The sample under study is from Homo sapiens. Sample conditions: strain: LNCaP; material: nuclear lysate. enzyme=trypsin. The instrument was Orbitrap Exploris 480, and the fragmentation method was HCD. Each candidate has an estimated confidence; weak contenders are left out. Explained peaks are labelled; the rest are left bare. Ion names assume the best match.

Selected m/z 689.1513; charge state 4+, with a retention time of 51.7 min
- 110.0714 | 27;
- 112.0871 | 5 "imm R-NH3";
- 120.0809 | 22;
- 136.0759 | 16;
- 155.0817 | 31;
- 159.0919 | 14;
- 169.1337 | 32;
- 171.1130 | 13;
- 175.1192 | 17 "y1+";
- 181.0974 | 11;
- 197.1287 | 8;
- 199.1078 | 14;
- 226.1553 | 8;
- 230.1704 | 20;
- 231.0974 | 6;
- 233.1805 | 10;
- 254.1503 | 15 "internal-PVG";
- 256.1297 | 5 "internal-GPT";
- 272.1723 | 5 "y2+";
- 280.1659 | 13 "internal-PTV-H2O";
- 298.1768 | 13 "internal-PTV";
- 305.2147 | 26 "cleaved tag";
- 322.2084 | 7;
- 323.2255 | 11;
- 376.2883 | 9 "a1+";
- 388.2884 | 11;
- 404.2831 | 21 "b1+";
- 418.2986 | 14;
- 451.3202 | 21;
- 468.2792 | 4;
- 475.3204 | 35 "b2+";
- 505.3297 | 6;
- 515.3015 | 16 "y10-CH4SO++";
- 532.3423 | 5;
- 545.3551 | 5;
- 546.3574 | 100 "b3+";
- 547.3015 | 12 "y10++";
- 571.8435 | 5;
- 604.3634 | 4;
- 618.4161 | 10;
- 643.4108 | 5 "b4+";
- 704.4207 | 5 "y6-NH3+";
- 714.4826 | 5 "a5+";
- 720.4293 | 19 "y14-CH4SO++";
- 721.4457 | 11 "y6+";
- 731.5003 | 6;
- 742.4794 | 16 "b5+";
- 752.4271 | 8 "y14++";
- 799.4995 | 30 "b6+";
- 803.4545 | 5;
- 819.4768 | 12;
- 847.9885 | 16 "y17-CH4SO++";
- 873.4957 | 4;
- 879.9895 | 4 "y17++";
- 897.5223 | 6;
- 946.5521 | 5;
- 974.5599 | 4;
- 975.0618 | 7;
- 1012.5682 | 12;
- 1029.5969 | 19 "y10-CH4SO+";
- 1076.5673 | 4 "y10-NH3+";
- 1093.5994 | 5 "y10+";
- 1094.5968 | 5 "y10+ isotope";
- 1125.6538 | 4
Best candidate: (+304.21)-VAAPVGPVGPTPTVLPM(+15.99)GAPVPRPR (confidence 0.99)
Mods: a TMTpro tag on the N-terminus and oxidation on M17
Mass error: +0.5 ppm
Matched intensity: 52%
Backbone bonds with an ion: 12 of 24
From protein: Splicing factor 3B subunit 2 (SF3B2, Q13435)
Protein positions: 223-247
Protein's organism: Homo sapiens
Neutral mass: 2752.576 Da
Order not fixed by the main ion series: P7-V8, G9-T11, P12-L15, P16-A19, P20-R23